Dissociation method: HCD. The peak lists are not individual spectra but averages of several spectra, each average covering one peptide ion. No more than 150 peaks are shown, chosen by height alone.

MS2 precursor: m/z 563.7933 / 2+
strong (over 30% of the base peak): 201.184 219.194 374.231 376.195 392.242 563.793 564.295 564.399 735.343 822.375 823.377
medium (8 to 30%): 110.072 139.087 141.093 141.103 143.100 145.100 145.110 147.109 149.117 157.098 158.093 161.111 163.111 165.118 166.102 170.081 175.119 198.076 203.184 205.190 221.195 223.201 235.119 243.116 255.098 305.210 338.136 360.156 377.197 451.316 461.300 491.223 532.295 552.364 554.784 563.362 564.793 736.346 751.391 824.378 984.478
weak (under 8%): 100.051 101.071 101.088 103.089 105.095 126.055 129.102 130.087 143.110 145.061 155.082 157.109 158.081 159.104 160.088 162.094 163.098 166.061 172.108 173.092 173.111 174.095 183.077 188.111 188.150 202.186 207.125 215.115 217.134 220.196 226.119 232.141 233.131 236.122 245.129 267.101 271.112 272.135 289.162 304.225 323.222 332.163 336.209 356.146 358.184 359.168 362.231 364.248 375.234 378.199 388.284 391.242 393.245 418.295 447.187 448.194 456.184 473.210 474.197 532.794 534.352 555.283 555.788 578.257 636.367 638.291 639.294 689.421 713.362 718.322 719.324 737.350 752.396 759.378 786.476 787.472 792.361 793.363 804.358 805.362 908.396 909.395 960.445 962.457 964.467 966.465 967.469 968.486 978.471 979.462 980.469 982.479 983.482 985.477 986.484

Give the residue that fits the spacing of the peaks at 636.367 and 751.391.
With a residue mass of 115.027, aspartate (D) matches the gap of 115.024.

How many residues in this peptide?
Residues: 8.

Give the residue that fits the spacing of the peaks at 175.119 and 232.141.
A difference of 57.022 is observed; it matches glycine (G), residue mass 57.021.

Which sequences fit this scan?
[+304.2054]-SPFDSGGR
Confidence: confident

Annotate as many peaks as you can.
157.11 [y1-H2O], 158.09 [y1-NH3], 175.12 [y1], 215.12 [y2-NH3], 232.14 [y2], 272.14 [y3-NH3], 289.16 [y3], 305.21 [tag ion], 358.18 [y4-H2O], 359.17 [y4-NH3], 360.16 [int PFD], 364.25 [a1], 376.20 [y4], 377.20 [y4 iso1], 378.20 [y4 iso2], 392.24 [b1], 393.25 [b1 iso1], 447.19 [int PFDS], 448.19 [int PFDS iso1], 461.30 [a2], 473.21 [y5-H2O], 474.20 [y5-NH3], 491.22 [y5], 554.78 [p-H2O++], 555.28 [p-H2O++ iso1], 555.79 [p-H2O++ iso2], 563.79 [p++], 564.30 [p++ iso1], 564.79 [p++ iso2], 636.37 [b3], 638.29 [y6], 639.29 [y6 iso1], 718.32 [y7-NH3], 719.32 [y7-NH3 iso1], 735.34 [y7], 736.35 [y7 iso1], 737.35 [y7 iso2], 751.39 [b4], 752.40 [b4 iso1]

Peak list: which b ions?
b1, b3 and b4.

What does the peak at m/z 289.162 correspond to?
The peak at m/z 289.162 is assigned to y3, which represents the last 3 residues (GGR), charge 1+.

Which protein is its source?
Peptide chain release factor RF2 (prfB, P07012), residues 205 to 212.

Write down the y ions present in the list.
y1, y2, y3, y4, y5, y6 and y7.